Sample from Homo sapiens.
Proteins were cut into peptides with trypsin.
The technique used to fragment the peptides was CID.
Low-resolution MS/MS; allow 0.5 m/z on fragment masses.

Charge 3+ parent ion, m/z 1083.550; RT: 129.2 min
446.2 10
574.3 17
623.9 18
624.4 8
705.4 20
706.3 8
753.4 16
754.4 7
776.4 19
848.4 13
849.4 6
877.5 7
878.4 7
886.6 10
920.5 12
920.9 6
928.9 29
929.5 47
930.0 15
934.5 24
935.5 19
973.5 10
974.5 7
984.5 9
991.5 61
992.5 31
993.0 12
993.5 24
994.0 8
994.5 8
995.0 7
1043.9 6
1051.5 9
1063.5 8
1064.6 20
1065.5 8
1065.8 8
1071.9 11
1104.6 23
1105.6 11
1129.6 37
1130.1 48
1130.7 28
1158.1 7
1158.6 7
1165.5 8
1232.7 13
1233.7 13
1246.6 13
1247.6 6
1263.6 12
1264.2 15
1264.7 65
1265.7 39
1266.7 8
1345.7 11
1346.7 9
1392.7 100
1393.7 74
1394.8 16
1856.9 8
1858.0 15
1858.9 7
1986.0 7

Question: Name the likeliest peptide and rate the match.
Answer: (+304.21)-GAASEQSETVQPGDEILQLGGTAMQGLTR (almost certain, 99%)

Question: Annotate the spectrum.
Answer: 446.2 -> y4; 574.3 -> y5; 705.4 -> y6; 706.3 -> y6 13C; 776.4 -> y7; 848.4 -> b6; 849.4 -> b6 13C; 877.5 -> y8; 920.5 -> y18-NH3++ or y18-H2O++; 929.5 -> y18++; 934.5 -> y9; 973.5 -> y10-H2O; 984.5 -> y19-NH3++ or y19-H2O++; 991.5 -> y10; 992.5 -> y10 13C; 993.0 -> y19++; 1064.6 -> b8; 1065.5 -> b8 13C; 1104.6 -> y11; 1105.6 -> y11 13C; 1129.6 -> b19++; 1165.5 -> b9; 1232.7 -> y12; 1246.6 -> b10-H2O; 1263.6 -> b23-H2O++; 1264.7 -> b10; 1265.7 -> b10 13C; 1345.7 -> y13; 1346.7 -> y13 13C; 1392.7 -> b11; 1393.7 -> b11 13C; 1856.9 -> y18

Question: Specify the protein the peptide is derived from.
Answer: Pro-interleukin-16 (IL16, Q14005), residues 1269 to 1297.

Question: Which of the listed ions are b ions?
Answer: b6, b8, b9, b10, b11 and b19.